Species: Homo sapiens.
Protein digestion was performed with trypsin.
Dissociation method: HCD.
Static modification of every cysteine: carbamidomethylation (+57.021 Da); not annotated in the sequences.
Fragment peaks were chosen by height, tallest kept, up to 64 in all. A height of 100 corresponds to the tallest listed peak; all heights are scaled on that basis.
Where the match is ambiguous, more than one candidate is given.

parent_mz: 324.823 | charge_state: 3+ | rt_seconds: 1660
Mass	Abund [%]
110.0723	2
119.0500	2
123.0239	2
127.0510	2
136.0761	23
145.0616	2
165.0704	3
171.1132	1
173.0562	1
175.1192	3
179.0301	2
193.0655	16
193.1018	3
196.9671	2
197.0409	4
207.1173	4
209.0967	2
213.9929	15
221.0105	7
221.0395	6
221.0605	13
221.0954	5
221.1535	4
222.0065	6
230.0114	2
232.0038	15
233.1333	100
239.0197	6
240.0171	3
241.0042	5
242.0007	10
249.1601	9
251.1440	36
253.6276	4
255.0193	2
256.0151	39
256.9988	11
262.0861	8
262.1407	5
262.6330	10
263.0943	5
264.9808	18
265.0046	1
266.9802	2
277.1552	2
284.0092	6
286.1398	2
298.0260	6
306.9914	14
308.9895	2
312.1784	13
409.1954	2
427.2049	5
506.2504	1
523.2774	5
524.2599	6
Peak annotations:
175.1192 → y(1)
312.1784 → y(2)
427.2049 → y(3)
524.2599 → y(4)
262.6330 → y(4)^2+
277.1552 → b(2)
409.1954 → y(3)-H2O
506.2504 → y(4)-H2O
249.1601 → a(2)
110.0723 → imm H
136.0761 → imm Y
Possible peptides:
  YLGDPN[Deamidated]HR: 0.98
Elemental formula: C42H61N13O14; Cleavages seen: 5 of 7; Precursor neutral mass: 971.447 Da